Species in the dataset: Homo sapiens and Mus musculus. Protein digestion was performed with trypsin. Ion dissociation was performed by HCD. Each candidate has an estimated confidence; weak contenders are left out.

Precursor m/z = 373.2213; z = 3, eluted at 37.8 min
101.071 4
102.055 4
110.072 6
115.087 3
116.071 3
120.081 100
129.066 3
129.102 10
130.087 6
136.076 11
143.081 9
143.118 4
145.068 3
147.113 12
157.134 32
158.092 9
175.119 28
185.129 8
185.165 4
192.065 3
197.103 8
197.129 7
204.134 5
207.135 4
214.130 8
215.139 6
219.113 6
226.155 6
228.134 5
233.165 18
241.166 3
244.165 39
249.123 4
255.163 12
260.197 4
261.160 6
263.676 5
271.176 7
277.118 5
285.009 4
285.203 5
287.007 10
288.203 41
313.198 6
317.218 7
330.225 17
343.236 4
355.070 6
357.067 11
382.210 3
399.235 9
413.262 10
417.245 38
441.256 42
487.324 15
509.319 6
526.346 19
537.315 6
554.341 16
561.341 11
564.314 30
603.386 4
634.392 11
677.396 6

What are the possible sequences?
GRVQLFEIR
Estimated probability: 0.99

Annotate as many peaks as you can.
| m/z | ion |
|---|---|
| 120.081 | Imm-F |
| 441.256 | b4 |
| 288.203 | y2 |
| 417.245 | y3 |
| 564.314 | y4 |
| 175.119 | y1 |
| 526.346 | a5 |
| 233.165 | internal-LF-CO |
| 554.341 | b5 |
| 413.262 | a4 |
| 399.235 | y3-H2O |
| 158.092 | y1-NH3 |
| 214.130 | b2 |
| 197.103 | b2-NH3 |
| 271.176 | y2-NH3 |
| 537.315 | b5-NH3 |
| 313.198 | b3 |
| 261.160 | internal-LF |
| 677.396 | y5 |
| 277.118 | internal-FE |
| 285.203 | a3 |
| 228.134 | internal-VQ |
| 101.071 | Imm-Q |
| 249.123 | internal-FE-CO |
| 102.055 | Imm-E |